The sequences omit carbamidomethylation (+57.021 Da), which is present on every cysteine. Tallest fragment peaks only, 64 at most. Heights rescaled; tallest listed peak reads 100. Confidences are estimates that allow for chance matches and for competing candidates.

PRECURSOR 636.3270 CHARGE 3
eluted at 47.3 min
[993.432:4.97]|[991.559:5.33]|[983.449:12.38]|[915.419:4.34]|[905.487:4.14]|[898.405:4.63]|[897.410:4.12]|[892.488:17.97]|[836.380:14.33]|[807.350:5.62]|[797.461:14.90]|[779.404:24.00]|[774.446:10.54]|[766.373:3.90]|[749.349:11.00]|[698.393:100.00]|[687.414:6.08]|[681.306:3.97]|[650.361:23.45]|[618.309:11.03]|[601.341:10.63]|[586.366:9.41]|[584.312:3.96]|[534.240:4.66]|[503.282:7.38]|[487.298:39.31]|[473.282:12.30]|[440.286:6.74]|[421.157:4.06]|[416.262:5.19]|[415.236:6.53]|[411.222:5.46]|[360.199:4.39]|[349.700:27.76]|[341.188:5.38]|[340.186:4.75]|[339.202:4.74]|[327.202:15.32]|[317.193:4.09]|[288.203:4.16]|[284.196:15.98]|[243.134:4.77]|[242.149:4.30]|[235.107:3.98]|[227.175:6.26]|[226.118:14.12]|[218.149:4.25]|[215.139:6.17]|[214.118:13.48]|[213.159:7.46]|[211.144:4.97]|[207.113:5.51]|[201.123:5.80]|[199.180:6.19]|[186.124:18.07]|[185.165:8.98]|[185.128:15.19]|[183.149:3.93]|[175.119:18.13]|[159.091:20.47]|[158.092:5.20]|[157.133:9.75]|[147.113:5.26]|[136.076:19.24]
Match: AAMM[Oxidation]LFGSWVVPQIQGR
ID confidence: 60%
Also possible: AAM[Oxidation]MLFGSWVVPQIQGR (35%)
Protein: Extracellular solute-binding protein family 1 (Cst_c04690, L7VLV4); Organism: Thermoclostridium stercorarium
Fragment matches (best match):
[993.432:4.97] b9-H2O|[991.559:5.33] ?|[983.449:12.38] ?|[915.419:4.34] ?|[905.487:4.14] ?|[898.405:4.63] ?|[897.410:4.12] ?|[892.488:17.97] ?|[836.380:14.33] ?|[807.350:5.62] b8-H2O|[797.461:14.90] y7|[779.404:24.00] ?|[774.446:10.54] ?|[766.373:3.90] ?|[749.349:11.00] ?|[698.393:100.00] y6|[687.414:6.08] ?|[681.306:3.97] b6|[650.361:23.45] ?|[618.309:11.03] ?|[601.341:10.63] y5|[586.366:9.41] ?|[584.312:3.96] y5-NH3|[534.240:4.66] b5|[503.282:7.38] ?|[487.298:39.31] ?|[473.282:12.30] y4|[440.286:6.74] ?|[421.157:4.06] b4|[416.262:5.19] ?|[415.236:6.53] ?|[411.222:5.46] ?|[360.199:4.39] y3|[349.700:27.76] y6²⁺|[341.188:5.38] y6-NH3²⁺|[340.186:4.75] ?|[339.202:4.74] internal PQI|[327.202:15.32] ?|[317.193:4.09] ?|[288.203:4.16] ?|[284.196:15.98] ?|[243.134:4.77] ?|[242.149:4.30] ?|[235.107:3.98] ?|[227.175:6.26] ?|[226.118:14.12] ?|[218.149:4.25] ?|[215.139:6.17] ?|[214.118:13.48] ?|[213.159:7.46] ?|[211.144:4.97] ?|[207.113:5.51] ?|[201.123:5.80] ?|[199.180:6.19] ?|[186.124:18.07] ?|[185.165:8.98] ?|[185.128:15.19] ?|[183.149:3.93] ?|[175.119:18.13] y1|[159.091:20.47] immonium W|[158.092:5.20] y1-NH3|[157.133:9.75] ?|[147.113:5.26] ?|[136.076:19.24] ?
Likely co-fragmented peptide: TGNTPLEAMVIEYAQLR/3 at m/z 636.00, with y2 288.203; y3 416.262; y4 487.298; y5 650.361; y6 779.404; y7 892.488; b9 915.419; y8 991.559

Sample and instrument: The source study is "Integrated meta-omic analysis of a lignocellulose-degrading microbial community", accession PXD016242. The proteins underwent trypsin digestion. Precursors were fragmented using HCD; instrument: Q Exactive.